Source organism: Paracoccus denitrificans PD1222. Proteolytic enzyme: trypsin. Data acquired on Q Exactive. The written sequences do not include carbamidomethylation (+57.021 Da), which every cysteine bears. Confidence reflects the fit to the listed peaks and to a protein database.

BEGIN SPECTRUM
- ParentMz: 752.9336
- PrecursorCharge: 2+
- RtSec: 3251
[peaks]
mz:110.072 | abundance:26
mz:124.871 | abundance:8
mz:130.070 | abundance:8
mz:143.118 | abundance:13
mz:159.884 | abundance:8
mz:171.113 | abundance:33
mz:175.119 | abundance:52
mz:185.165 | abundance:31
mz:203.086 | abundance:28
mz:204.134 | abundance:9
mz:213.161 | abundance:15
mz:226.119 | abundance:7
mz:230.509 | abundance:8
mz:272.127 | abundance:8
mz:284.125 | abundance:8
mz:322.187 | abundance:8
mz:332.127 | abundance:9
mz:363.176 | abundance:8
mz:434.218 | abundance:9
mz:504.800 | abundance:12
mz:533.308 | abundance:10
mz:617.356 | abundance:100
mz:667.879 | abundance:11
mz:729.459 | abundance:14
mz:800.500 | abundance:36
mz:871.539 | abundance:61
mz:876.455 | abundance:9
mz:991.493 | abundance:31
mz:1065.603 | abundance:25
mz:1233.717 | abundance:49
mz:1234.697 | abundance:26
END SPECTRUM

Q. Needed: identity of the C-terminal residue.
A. That is arginine (R).

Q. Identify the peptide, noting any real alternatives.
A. GLTPAGHAASVAILAR (prob. 0.99)

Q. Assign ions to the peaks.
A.
617.356  y13 2+
871.539  y9
175.119  y1
1233.717  y13
800.500  y8
171.113  b2
110.072  imm. H
1065.603  y11
729.459  y7
143.118  a2
504.800  y10 2+
667.879  y14 2+
533.308  y11 2+
363.176  internal PAGH
226.119  internal PAG